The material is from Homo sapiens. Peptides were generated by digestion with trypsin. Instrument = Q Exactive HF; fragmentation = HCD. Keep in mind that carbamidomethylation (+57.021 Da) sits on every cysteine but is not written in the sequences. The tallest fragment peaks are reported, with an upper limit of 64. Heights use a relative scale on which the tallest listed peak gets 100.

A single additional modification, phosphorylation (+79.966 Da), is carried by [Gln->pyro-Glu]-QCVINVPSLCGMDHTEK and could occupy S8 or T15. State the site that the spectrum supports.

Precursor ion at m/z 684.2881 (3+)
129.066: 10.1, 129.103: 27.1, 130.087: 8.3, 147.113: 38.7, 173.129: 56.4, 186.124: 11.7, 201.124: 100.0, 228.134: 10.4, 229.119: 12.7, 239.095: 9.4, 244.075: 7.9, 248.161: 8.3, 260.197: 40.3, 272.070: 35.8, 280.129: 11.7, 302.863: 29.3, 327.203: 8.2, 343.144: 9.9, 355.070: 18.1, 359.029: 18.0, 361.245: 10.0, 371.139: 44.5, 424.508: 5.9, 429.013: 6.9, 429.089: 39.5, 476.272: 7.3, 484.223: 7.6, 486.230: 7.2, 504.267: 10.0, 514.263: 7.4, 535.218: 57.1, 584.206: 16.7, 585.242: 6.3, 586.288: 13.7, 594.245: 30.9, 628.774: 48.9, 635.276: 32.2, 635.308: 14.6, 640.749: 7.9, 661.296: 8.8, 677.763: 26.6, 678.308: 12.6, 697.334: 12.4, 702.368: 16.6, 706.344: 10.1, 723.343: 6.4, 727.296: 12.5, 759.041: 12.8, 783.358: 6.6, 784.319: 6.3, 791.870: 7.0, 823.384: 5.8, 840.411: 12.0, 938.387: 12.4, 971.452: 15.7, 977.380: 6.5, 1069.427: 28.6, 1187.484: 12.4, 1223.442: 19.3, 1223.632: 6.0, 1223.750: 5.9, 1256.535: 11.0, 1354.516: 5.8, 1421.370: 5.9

y4 at 514.263 and y8 at 977.380 can be matched with the modification on S8, but not with it on T15. The residue carrying it is S8: [Gln->pyro-Glu]-QCVINVPS[Phospho]LCGMDHTEK.

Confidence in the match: 99%
Peaks accounted for: y1 147.11 | y4 514.26 | y8 977.38 | y11 1354.52 | y11^2 677.76 | y12^2 727.30 | y13^2 784.32 | b2 272.07 | b3 371.14 | b4 484.22 | b6 697.33 | y1-18 129.10 | y1-17 130.09 | y11-98 1256.54 | y11-98^2 628.77 | y12-98^2 678.31 | y14-98^2 791.87 | a2 244.08 | a3 343.14 | int. VIN 327.20